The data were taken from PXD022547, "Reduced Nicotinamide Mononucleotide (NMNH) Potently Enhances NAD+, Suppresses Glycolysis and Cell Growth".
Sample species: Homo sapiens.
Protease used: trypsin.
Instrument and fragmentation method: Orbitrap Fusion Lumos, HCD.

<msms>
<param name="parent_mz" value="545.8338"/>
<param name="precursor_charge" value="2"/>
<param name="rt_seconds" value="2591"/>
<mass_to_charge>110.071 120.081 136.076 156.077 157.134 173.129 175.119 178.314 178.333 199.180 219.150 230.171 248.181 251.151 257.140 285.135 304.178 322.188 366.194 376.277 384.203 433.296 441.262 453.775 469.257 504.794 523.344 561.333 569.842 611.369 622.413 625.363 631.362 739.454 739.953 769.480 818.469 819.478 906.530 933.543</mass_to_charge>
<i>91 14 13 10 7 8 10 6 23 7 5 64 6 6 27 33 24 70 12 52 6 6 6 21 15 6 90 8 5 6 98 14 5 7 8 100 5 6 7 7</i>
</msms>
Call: ALHFVFK(tmt)
Est. probability: 0.99
Chemical formula: C52[13C]4H84N11[15N]O10; Matched intensity: 79%; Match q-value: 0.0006; Protein match: Glyoxalase domain-containing protein 4 (GLOD4, Q9HC38)
Peak assignments:
- immonium H, 110.071
- immonium F, 120.081
- a2+, 157.134
- whole tag, 230.171
- internal-LH, 251.151
- internal-HF-CO, 257.140
- internal-HF, 285.135
- b3-H2O+, 304.178
- b3+, 322.188
- y1+, 376.277
- internal-HFV, 384.203
- a4+, 441.262
- y5++, 453.775
- b4+, 469.257
- y2+, 523.344
- y3+, 622.413
- y4+, 769.480